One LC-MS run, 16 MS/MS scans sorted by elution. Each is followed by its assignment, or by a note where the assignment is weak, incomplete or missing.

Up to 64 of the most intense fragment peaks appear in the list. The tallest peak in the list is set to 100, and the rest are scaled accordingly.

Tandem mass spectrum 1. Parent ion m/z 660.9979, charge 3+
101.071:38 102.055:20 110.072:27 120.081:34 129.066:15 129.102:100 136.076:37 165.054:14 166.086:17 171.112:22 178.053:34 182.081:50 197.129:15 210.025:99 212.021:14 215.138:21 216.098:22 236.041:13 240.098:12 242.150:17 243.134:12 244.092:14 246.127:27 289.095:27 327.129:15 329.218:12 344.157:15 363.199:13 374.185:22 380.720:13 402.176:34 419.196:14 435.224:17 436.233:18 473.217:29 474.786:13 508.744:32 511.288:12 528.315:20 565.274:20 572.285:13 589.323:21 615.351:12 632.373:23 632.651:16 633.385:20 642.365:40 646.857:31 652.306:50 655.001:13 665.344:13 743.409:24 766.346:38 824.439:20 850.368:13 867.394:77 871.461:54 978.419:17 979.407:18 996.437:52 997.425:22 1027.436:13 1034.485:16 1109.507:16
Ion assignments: 867.394 -> y7 | 871.461 -> b8 | 996.437 -> y8 | 652.306 -> y5 | 766.346 -> y6 | 101.071 -> immonium Q | 120.081 -> immonium F | 743.409 -> b7 | 528.315 -> b5 | 102.055 -> immonium E | 565.274 -> y4 | 979.407 -> y8-NH3 | 436.233 -> b8++ | 978.419 -> y8-H2O | 166.086 -> y1 | 1109.507 -> y9 | 344.157 -> int. QSQ | 419.196 -> y3-H2O | 363.199 -> b7-H2O++ | 850.368 -> y7-NH3 | 615.351 -> b6 | 329.218 -> b3 | 511.288 -> b5-NH3
Likeliest peptide: KTVAQSQQLETNSQRDF with an M+1 precursor
Estimated confidence: 0.99
Mods: none
Calculated monoisotopic mass: 1978.9708 Da
Bond coverage: 11 of 16
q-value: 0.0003
From protein: Replication factor C subunit 3 (RFC3, P40938)
Residues the ladder does not order: K1-V3, A4-Q5, Q14-D16

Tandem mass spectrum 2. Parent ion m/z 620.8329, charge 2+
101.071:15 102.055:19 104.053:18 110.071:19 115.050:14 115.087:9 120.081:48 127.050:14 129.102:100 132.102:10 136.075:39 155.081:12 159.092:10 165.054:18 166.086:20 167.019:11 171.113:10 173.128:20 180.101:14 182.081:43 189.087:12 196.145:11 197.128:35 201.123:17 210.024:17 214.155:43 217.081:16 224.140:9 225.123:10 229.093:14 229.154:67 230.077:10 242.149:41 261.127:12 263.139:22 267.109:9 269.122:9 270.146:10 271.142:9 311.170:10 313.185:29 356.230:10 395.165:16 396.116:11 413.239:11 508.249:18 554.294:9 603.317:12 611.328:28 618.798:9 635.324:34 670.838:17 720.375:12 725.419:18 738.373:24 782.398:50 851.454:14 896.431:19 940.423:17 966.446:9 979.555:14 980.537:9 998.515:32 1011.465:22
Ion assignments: 229.154 -> y2 | 214.155 -> a2 | 242.149 -> b2 | 998.515 -> y10 | 313.185 -> int. PSK | 611.328 -> p-H2O++ | 102.055 -> immonium E | 725.419 -> y7 | 101.071 -> a1 | 413.239 -> y4 | 311.170 -> b3-H2O | 132.102 -> y1 | 225.123 -> b2-NH3 | 224.140 -> b2-H2O
Likeliest peptide: QLSEGPSKPSPL with an M+1 precursor
Estimated confidence: 0.80

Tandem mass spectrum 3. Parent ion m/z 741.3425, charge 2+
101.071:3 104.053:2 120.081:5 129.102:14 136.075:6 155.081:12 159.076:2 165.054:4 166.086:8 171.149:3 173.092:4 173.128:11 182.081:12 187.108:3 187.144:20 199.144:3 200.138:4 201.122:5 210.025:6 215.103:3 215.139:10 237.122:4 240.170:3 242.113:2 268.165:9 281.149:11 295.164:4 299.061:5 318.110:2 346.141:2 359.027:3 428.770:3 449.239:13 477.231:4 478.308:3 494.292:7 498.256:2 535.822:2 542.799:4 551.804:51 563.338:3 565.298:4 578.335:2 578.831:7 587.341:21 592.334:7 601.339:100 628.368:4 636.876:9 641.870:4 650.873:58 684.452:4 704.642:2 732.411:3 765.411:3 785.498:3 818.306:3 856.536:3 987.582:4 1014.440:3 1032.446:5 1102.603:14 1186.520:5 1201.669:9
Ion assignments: 187.144 -> a2 | 449.239 -> y4 | 182.081 -> y1 | 215.139 -> b2 | 136.075 -> immonium Y | 1032.446 -> b9 | 1186.520 -> b11 | 295.164 -> y2 | 1014.440 -> b9-H2O
Likeliest peptide: TINKEDDESPGLY with an M+1 precursor
Estimated confidence: 0.80

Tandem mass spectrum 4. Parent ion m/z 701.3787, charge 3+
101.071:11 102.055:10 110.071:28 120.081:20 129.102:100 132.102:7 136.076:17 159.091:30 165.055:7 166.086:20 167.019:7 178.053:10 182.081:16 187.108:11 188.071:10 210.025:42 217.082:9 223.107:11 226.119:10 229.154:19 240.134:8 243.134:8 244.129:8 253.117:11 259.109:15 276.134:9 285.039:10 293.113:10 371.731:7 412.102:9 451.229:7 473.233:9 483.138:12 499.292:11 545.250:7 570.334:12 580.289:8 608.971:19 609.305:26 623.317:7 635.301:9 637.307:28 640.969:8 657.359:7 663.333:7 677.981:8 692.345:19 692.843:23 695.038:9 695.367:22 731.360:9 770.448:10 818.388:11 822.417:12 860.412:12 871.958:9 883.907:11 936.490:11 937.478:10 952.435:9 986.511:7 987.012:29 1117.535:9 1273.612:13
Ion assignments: 987.012 -> y17++ | 695.367 -> p-NH3+++ | 860.412 -> y7 | 936.490 -> y16++ | 102.055 -> immonium E | 871.958 -> y15++ | 1117.535 -> y9 | 731.360 -> y6 | 695.038 -> p-H2O+++ | 132.102 -> y1 | 623.317 -> y10++
Likeliest peptide: KTEAEIALKEKEAENERL with an M+1 precursor
Estimated confidence: 0.90
Mods: none
Calculated monoisotopic mass: 2100.1063 Da
Bond coverage: 8 of 17
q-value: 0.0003
From protein: Plectin (PLEC, Q15149)
Residues the ladder does not order: A4-L8, E10-K11, A13-R17

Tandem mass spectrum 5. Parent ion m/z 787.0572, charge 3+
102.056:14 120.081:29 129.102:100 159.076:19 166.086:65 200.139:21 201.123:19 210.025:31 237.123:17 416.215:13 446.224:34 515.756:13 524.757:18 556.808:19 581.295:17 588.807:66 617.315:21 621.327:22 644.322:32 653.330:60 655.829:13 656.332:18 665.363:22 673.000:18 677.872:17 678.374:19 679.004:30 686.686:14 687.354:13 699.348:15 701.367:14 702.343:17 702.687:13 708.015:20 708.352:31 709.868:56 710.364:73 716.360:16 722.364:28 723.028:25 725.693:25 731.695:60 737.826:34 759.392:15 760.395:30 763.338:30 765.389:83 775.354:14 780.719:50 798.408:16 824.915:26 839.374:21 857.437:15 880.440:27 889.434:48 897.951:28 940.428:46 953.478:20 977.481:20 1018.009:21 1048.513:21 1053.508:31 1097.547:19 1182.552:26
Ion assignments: 765.389 -> p-CH4SO+++ | 710.364 -> b12++ 13C | 588.807 -> b10++ | 166.086 -> y1 | 653.330 -> b11++ | 709.868 -> b12++ | 780.719 -> p-H2O+++ | 889.434 -> b15++ | 940.428 -> y8 | 644.322 -> b11-H2O++ | 1053.508 -> y9 | 763.338 -> b6 | 760.395 -> b13++ | 120.081 -> immonium F | 880.440 -> b15-H2O++ | 824.915 -> b14++ | 1182.552 -> y10 | 1048.513 -> b9 | 839.374 -> y7 | 200.139 -> int. AK | 1018.009 -> b17++ | 977.481 -> b8 | 953.478 -> b16++ | 159.076 -> int. SA | 524.757 -> b9++ | 656.332 -> y11++ 13C | 581.295 -> y5 | 237.123 -> y2 | 798.408 -> y14++ | 102.056 -> immonium E | 701.367 -> b12-NH3++ | 655.829 -> y11++ | 416.215 -> int. KESA | 515.756 -> b9-H2O++
Likeliest peptide: SREKM(+15.99)DLTAKELTEEKESAF with an M+1 precursor
Estimated confidence: 0.99
Mods: oxidation on M5
Calculated monoisotopic mass: 2357.1421 Da
Bond coverage: 13 of 19
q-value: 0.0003
From protein: Malate dehydrogenase, cytoplasmic (MDH1, P40925)
Residues the ladder does not order: S1-D6, L7-T8

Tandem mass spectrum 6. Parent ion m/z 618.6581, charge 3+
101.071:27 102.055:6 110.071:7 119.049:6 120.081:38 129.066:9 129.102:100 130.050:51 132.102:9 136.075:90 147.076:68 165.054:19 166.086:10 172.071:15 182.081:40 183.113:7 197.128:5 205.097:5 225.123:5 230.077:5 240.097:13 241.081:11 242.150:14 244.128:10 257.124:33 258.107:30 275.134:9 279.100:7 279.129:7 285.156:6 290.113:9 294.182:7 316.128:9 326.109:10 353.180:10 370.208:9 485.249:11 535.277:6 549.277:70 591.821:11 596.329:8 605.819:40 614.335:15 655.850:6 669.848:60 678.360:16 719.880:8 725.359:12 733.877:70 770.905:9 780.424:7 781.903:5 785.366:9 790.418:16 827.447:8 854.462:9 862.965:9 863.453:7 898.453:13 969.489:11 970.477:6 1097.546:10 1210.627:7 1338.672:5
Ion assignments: 733.877 -> y13-NH3++ | 549.277 -> y9++ | 605.819 -> y10++ | 258.107 -> b2 | 101.071 -> immonium Q | 790.418 -> y14-NH3++ | 240.097 -> b2-H2O | 241.081 -> b2-NH3 | 969.489 -> y8 | 485.249 -> y8++ | 353.180 -> b3-H2O | 1097.546 -> y9 | 132.102 -> y1 | 854.462 -> y7 | 110.071 -> immonium H | 1210.627 -> y10 | 102.055 -> a1
Likeliest peptide: EQLSSVIQDMAVRQHL
Estimated confidence: 0.90
Also possible: SFREQHLAQLQQLQQ [0.05]
Mods: none
Calculated monoisotopic mass: 1852.9465 Da
Bond coverage: 6 of 15
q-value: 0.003
From protein: sn-1-specific diacylglycerol lipase ABHD11 (ABHD11, Q8NFV4)
Peptide ends: one end was not made by the enzyme
Residues the ladder does not order: E1-Q2, L3-V6, M10-H15

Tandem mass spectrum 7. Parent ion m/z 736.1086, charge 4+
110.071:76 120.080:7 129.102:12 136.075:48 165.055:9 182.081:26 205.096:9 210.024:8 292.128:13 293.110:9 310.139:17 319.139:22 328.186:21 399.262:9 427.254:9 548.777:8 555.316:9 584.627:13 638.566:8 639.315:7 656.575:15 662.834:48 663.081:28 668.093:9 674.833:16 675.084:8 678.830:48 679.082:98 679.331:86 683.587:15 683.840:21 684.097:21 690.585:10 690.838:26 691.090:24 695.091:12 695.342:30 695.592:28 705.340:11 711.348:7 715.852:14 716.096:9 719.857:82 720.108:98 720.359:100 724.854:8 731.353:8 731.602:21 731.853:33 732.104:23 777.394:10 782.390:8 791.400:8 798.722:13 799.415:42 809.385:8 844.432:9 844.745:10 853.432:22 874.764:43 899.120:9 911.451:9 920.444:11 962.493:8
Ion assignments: 720.359 -> p-CH4SO++++ 13C2 | 679.082 -> y21++++ 13C | 720.108 -> p-CH4SO++++ 13C | 679.331 -> y21++++ 13C2 | 719.857 -> p-CH4SO++++ | 110.071 -> immonium H | 136.075 -> immonium Y | 678.830 -> y21++++ | 662.834 -> b11++ | 874.764 -> b21+++ | 799.415 -> y6 | 731.853 -> p-NH3++++ 13C | 695.342 -> b6-NH3 | 182.081 -> y1 | 732.104 -> p-NH3++++ 13C2 | 319.139 -> y2 | 731.602 -> p-NH3++++ | 920.444 -> b22+++ | 731.353 -> p-H2O++++ | 962.493 -> y7 | 791.400 -> b13++ | 782.390 -> y6-NH3
Likeliest peptide: LDERTPRLMPDKESM(+15.99)YYPRVQHY with an M+1 precursor
Estimated confidence: 0.90
Mods: oxidation on M15
Calculated monoisotopic mass: 2939.4058 Da
Bond coverage: 7 of 22
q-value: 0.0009
From protein: Ganglioside-induced differentiation-associated protein 1 (GDAP1, Q8TB36)
Residues the ladder does not order: L1-D2, E3-D11, K12-E13, S14-Y16, P18-Q21

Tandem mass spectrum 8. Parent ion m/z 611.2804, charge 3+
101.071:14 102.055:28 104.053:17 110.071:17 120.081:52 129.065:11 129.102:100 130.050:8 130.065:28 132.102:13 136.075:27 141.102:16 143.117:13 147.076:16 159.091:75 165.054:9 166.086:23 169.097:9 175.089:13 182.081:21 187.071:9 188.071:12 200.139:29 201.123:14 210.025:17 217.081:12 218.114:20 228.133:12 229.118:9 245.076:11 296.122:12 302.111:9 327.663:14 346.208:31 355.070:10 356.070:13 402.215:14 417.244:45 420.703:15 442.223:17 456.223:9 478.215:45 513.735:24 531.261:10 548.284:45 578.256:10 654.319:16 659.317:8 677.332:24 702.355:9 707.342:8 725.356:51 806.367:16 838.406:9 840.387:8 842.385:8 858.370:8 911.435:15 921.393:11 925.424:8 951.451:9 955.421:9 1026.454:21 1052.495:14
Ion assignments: 159.091 -> immonium W | 725.356 -> b7 | 417.244 -> y4 | 548.284 -> y5 | 346.208 -> y3 | 102.055 -> immonium E | 513.735 -> b9++ | 677.332 -> y6 | 1026.454 -> b9 | 218.114 -> y2 | 104.053 -> immonium M | 141.102 -> a2 | 806.367 -> y7 | 147.076 -> y1 | 654.319 -> int. PGRDLD | 911.435 -> b8 | 402.215 -> int. MAKA | 101.071 -> immonium Q | 921.393 -> y8 | 129.065 -> y1-H2O | 578.256 -> b10++ | 531.261 -> y5-NH3 | 456.223 -> b8++ | 169.097 -> b2 | 130.050 -> y1-NH3 | 659.317 -> y6-H2O | 707.342 -> b7-H2O
Likeliest peptide: APGRDLDWDEEMAKAQ
Estimated confidence: 0.99
Mods: none
Calculated monoisotopic mass: 1830.8207 Da
Bond coverage: 10 of 15
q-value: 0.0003
From protein: Acyl-CoA synthetase short-chain family member 3, mitochondrial (ACSS3, Q9H6R3)
Peptide ends: one end was not made by the enzyme
Residues the ladder does not order: A1-P2, G3-D7

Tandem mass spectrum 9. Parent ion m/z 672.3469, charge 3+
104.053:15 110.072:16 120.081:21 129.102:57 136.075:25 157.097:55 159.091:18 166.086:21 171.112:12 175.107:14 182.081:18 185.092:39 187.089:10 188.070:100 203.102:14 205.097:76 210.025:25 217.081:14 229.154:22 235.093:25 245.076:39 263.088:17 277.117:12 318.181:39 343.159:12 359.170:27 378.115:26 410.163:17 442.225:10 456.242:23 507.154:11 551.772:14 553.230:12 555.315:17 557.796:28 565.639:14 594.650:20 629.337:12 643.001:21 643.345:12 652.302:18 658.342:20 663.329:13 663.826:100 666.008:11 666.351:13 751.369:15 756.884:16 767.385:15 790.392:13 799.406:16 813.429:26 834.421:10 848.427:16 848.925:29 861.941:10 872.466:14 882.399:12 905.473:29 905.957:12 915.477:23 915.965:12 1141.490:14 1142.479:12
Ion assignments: 205.097 -> y1 | 157.097 -> a2 | 318.181 -> y2 | 185.092 -> b2 | 848.925 -> b17++ 13C | 652.302 -> b7 | 159.091 -> immonium W | 110.072 -> immonium H | 848.427 -> b17++ | 751.369 -> b8 | 277.117 -> b6++ | 905.957 -> y17-H2O++ | 553.230 -> b6 | 666.008 -> p-NH3+++ | 834.421 -> y15-NH3++
Likeliest peptide: SPSGSHVVSVDKGC(+57.02)KAVLW with an M+2 precursor
Estimated confidence: 0.90
Mods: carbamidomethylation on C14
Calculated monoisotopic mass: 2012.0149 Da
Bond coverage: 6 of 18
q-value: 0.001
From protein: Autophagy-related protein 16-1 (ATG16L1, Q676U5)
Residues the ladder does not order: S1-P2, S3-H6, S9-V17

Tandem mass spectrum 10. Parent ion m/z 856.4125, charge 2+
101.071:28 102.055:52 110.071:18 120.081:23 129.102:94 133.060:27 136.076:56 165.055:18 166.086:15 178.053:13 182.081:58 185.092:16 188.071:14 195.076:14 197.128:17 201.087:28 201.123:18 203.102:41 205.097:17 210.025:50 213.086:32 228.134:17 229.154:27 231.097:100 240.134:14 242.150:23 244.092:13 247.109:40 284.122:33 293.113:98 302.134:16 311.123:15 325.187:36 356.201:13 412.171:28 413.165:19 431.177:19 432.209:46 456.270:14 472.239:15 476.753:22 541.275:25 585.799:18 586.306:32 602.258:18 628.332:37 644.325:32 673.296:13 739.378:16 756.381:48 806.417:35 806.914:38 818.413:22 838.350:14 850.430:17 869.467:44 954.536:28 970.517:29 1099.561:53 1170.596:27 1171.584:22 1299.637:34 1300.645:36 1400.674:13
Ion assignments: 293.113 -> y2-H2O | 182.081 -> y1 | 136.076 -> immonium Y | 1099.561 -> b10 | 102.055 -> immonium E | 756.381 -> b7 | 432.209 -> b4 | 869.467 -> b8 | 628.332 -> b6 | 1300.645 -> b12 13C | 325.187 -> int. PVQ | 1299.637 -> b12 | 284.122 -> int. TEA-H2O | 586.306 -> b11++ 13C | 970.517 -> b9 | 101.071 -> immonium Q | 412.171 -> y3 | 1170.596 -> b11 | 541.275 -> b10-H2O++ | 476.753 -> b9-H2O++ | 431.177 -> int. TEAE | 585.799 -> b11++ | 302.134 -> int. TEA | 472.239 -> int. QLTE | 311.123 -> y2 | 1400.674 -> b13
Likeliest peptide: KSSEPVQLTEAETEY with an M+1 precursor
Estimated confidence: 0.90
Mods: none
Calculated monoisotopic mass: 1709.7996 Da
Bond coverage: 10 of 14
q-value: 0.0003
From protein: Coatomer subunit gamma-2 (COPG2, Q9UBF2)
Residues the ladder does not order: K1-E4, P5-V6

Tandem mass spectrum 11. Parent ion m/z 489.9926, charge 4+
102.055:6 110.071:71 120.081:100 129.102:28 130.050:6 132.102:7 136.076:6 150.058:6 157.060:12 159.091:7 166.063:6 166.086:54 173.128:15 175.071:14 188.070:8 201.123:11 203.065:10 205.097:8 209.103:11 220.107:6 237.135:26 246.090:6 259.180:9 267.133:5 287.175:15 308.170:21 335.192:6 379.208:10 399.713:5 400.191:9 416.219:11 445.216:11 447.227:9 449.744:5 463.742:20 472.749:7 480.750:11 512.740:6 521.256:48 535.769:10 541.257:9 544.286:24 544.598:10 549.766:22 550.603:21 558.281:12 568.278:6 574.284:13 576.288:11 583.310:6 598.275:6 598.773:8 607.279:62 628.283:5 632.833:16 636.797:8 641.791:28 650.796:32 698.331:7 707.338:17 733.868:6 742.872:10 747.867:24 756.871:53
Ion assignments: 120.081 -> immonium F | 110.071 -> immonium H | 607.279 -> b11++ | 166.086 -> y1 | 756.871 -> b14++ | 521.256 -> b9++ | 650.796 -> b12++ | 641.791 -> b12-H2O++ | 237.135 -> int. VH | 544.286 -> y5 | 747.867 -> b14-H2O++ | 549.766 -> b10++ | 550.603 -> b15+++ | 308.170 -> int. VHA | 463.742 -> b8++ | 707.338 -> b13++ | 173.128 -> int. SL-CO | 175.071 -> int. DS-CO | 574.284 -> b16+++ | 445.216 -> y4 | 209.103 -> int. HA | 201.123 -> int. SL | 379.208 -> int. VHAA | 203.065 -> int. DS | 400.191 -> b4 | 541.257 -> b10-NH3++ | 598.773 -> b11-H2O++ 13C | 698.331 -> b13-H2O++ | 512.740 -> b9-NH3++ | 598.275 -> b11-H2O++ | 102.055 -> immonium E | 335.192 -> b6++ | 399.713 -> b7++
Likeliest peptide: RGGEIREQN(+0.98)GDSLVHAAF
Estimated confidence: 0.99
Mods: deamidation on N9
Calculated monoisotopic mass: 1955.9450 Da
Bond coverage: 13 of 17
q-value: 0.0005
From protein: Cytochrome b-c1 complex subunit 2, mitochondrial (UQCRC2, P22695)
Residues the ladder does not order: R1-E4, I5-R6

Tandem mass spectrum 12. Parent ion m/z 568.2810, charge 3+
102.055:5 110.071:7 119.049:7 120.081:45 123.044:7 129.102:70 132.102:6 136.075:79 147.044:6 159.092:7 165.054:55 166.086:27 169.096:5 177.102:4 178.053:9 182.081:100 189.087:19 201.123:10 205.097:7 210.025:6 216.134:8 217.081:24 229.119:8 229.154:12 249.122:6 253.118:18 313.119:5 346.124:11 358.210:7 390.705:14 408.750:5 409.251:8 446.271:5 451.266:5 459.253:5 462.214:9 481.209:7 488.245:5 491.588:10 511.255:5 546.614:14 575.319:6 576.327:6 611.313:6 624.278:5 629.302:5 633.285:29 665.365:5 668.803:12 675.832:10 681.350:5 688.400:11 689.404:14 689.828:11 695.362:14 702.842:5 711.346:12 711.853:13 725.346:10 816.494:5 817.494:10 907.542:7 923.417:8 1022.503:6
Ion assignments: 136.075 -> immonium Y | 120.081 -> immonium F | 166.086 -> y1 | 546.614 -> p-CH4SO+++ | 695.362 -> b12++ | 462.214 -> b7++ | 923.417 -> b7 | 216.134 -> b2 | 159.092 -> immonium W | 481.209 -> y4 | 1022.503 -> b8 | 611.313 -> b10++ | 249.122 -> y2-CH4SO | 488.245 -> y5-CH4SO | 459.253 -> b4 | 313.119 -> y2
Likeliest peptide: SKKDWYDVKAPAM(+15.99)F with an M+1 precursor
Estimated confidence: 0.95
Mods: oxidation on M13
Calculated monoisotopic mass: 1700.8232 Da
Bond coverage: 7 of 13
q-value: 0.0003
From protein: Small ribosomal subunit protein eS1 (RPS3A, P61247)
Residues the ladder does not order: S1-K2, K3-D4, W5-D7, K9-A10, P11-A12

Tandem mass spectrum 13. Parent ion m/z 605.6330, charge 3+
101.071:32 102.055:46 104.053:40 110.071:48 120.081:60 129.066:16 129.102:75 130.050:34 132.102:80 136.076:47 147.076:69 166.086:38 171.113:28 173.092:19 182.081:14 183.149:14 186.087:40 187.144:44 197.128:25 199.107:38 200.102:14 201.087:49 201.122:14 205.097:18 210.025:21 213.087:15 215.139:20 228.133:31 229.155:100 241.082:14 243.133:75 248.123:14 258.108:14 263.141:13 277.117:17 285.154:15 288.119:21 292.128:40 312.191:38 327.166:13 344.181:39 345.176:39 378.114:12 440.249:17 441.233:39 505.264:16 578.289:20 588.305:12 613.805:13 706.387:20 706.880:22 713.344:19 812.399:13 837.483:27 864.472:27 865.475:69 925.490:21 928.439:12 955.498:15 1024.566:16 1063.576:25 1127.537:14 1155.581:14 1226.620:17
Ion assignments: 132.102 -> y1 | 243.133 -> y2-H2O | 102.055 -> immonium E | 101.071 -> immonium Q | 228.133 -> b2 | 578.289 -> b11++ | 713.344 -> b14++ | 1226.620 -> b12 | 505.264 -> b10-NH3++ | 955.498 -> b9 | 1155.581 -> b11 | 613.805 -> b12++
Likeliest peptide: VQNGLSRAEAEAQAEEL
Estimated confidence: 0.90
Mods: none
Calculated monoisotopic mass: 1813.8806 Da
Bond coverage: 6 of 16
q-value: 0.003
From protein: Pyruvate carboxylase, mitochondrial (PC, P11498)
Peptide ends: one end was not made by the enzyme
Residues the ladder does not order: V1-Q2, N3-E9, A10-E11, Q13-A14

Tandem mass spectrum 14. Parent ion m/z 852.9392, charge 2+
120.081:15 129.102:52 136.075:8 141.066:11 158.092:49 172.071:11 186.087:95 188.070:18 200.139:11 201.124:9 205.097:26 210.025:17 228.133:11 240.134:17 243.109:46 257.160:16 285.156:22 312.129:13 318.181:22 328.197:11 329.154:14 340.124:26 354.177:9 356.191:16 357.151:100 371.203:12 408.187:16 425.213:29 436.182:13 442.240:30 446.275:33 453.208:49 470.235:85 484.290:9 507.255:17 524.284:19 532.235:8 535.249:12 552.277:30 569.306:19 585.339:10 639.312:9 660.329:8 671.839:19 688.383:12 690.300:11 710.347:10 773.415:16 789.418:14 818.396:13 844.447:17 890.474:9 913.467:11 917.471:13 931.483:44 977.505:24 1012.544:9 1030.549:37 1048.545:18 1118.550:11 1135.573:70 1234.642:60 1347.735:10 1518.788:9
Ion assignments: 357.151 -> b4 | 186.087 -> b2 | 470.235 -> b5 | 1135.573 -> y10 | 1234.642 -> y11 | 158.092 -> a2 | 453.208 -> b5-NH3 | 243.109 -> b3 | 446.275 -> y3 | 552.277 -> b6-NH3 | 442.240 -> a5 | 205.097 -> y1 | 340.124 -> b4-NH3 | 977.505 -> y8 | 318.181 -> y2 | 285.156 -> int. GNI | 569.306 -> b6 | 1048.545 -> y9 | 356.191 -> int. AGNI | 257.160 -> int. QK | 789.418 -> y6 | 329.154 -> a4 | 371.203 -> int. NQK | 688.383 -> y5 | 172.071 -> int. GN | 228.133 -> int. NI | 200.139 -> int. NI-CO | 1118.550 -> y10-NH3 | 710.347 -> b8-NH3 | 1347.735 -> y12 | 484.290 -> int. NQKL | 1518.788 -> y14 | 639.312 -> b7-NH3 | 890.474 -> y7
Likeliest peptide: NAGNIVSASTTNQKLW with an M+1 precursor
Estimated confidence: 0.99
Mods: none
Calculated monoisotopic mass: 1702.8638 Da
Bond coverage: 13 of 15
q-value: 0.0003
From protein: Synaptojanin-1 (SYNJ1, O43426)
Residues the ladder does not order: N1-A2, N12-Q13

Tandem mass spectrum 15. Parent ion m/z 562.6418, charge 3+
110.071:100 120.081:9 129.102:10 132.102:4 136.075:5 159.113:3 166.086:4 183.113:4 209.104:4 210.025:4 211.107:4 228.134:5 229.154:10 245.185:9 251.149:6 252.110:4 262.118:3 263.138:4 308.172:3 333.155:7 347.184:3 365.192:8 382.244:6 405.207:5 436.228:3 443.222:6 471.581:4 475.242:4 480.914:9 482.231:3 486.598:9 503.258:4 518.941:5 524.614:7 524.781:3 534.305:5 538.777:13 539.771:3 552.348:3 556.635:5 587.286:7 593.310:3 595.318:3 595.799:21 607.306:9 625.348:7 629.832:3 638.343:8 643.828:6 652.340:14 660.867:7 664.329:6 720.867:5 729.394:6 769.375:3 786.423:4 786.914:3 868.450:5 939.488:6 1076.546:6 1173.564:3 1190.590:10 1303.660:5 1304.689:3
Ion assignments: 110.071 -> immonium H | 595.799 -> b11++ | 652.340 -> b12++ | 1190.590 -> b11 | 245.185 -> y2 | 486.598 -> y13+++ | 365.192 -> b3 | 625.348 -> y11++ | 660.867 -> y12++ | 524.614 -> y14+++ | 587.286 -> b11-NH3++ | 251.149 -> int. IH | 729.394 -> y13++ | 643.828 -> b12-NH3++ | 382.244 -> y3 | 720.867 -> b13++ | 556.635 -> p-NH3+++ | 228.134 -> b2 | 209.104 -> int. HA | 132.102 -> y1 | 252.110 -> int. NH | 211.107 -> b2-NH3 | 786.423 -> y14++ | 552.348 -> y5 | 436.228 -> b4 | 1173.564 -> b11-NH3 | 308.172 -> int. GIH | 347.184 -> b3-H2O
Likeliest peptide: INHAPRLDTDGIHLL with an M+1 precursor
Estimated confidence: 0.99
Mods: none
Calculated monoisotopic mass: 1683.9057 Da
Bond coverage: 9 of 14
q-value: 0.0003
From protein: Cyclin-dependent kinase 18 (CDK18, Q07002)
Residues the ladder does not order: P5-D10

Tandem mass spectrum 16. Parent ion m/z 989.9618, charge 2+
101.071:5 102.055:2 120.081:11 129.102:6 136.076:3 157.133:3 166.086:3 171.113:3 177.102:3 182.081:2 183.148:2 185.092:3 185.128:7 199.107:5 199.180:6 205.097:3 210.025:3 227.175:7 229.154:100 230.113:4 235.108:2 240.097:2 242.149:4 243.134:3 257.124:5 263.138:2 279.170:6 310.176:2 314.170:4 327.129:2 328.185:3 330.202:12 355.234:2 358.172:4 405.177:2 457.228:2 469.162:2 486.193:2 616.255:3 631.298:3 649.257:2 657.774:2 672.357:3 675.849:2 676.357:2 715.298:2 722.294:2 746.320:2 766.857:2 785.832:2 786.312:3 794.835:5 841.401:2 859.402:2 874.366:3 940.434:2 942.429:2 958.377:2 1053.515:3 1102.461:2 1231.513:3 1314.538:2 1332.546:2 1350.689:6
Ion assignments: 229.154 -> y2 | 330.202 -> y3 | 120.081 -> immonium F | 227.175 -> b2 | 199.180 -> a2 | 199.107 -> int. TP | 101.071 -> immonium Q | 177.102 -> int. GF-CO | 205.097 -> int. GF | 631.298 -> y6-H2O | 243.134 -> int. LE | 171.113 -> int. TP-CO | 841.401 -> b8 | 102.055 -> immonium E
Likeliest peptide: LLEN(+0.98)GANQSTATEDGFTPL
Estimated confidence: 0.45
Also possible: LLENGAN(+0.98)QSTATEDGFTPL [0.05]

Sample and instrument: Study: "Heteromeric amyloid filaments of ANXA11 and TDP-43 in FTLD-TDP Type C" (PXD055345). Material from Homo sapiens was analysed. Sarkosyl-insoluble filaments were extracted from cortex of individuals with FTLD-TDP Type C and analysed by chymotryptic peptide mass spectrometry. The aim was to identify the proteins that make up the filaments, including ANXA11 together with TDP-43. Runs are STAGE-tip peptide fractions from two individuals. Sample details: material: prefrontal cortex, sarkosyl-insoluble filament extract; clinical group: FTLD-TDP type C; extract: sarkosyl-insoluble, chymotrypsin digest; fraction: 1. Cleavage enzyme: chymotrypsin. Spectra were recorded on Q Exactive Plus using HCD fragmentation.